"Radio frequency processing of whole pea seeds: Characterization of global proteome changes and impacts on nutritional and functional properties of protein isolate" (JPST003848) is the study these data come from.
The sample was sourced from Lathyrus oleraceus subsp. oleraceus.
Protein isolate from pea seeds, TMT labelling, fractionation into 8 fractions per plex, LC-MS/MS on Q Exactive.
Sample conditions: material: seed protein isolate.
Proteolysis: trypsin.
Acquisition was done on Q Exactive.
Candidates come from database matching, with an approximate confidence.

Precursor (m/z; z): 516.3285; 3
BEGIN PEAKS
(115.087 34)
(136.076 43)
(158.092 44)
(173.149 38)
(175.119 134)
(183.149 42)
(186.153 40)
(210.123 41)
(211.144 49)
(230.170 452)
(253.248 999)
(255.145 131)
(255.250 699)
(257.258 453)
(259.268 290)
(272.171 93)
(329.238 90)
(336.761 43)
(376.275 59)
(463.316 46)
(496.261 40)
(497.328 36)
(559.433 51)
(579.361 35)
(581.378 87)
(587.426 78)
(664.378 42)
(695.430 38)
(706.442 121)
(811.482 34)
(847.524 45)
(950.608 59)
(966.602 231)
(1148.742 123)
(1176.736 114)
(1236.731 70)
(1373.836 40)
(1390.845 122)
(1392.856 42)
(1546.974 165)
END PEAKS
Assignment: unidentified
Measured neutral mass: 1545.964 Da